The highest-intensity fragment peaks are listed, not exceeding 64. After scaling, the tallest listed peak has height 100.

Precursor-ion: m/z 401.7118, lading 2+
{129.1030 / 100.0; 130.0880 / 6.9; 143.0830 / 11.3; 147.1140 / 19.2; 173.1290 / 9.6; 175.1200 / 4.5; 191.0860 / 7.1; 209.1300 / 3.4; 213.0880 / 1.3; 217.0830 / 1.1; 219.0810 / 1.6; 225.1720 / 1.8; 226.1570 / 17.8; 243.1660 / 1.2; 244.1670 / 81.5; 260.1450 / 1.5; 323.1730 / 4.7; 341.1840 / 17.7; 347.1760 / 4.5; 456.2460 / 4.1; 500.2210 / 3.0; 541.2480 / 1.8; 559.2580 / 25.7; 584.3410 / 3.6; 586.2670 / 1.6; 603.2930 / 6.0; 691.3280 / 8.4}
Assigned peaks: 129.1030 y1-H2O, 130.0880 y1-NH3, 147.1140 y1, 191.0860 a2, 213.0880 int PD, 219.0810 b2, 226.1570 y2-H2O, 244.1670 y2, 260.1450 int MK, 341.1840 y3-H2O, 347.1760 b3, 456.2460 y4, 541.2480 b5-H2O, 559.2580 b5, 584.3410 y5
Candidate: SMKPDPK
Confidence: 0.98
Also possible: none in contention
PTMs: none; Calculated mass: 801.4055 Da; Share of listed intensity explained: 84%; Backbone bonds with an ion: 4 of 6; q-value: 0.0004; Stretches of unproven order: S1-M2, P4-D5

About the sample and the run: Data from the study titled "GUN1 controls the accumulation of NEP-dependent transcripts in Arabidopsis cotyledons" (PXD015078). organism=Arabidopsis thaliana. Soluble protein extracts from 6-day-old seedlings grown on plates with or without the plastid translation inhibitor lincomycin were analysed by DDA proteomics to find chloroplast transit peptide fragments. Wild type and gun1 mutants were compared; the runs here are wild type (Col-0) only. Protease used: trypsin. Data acquired on Q Exactive.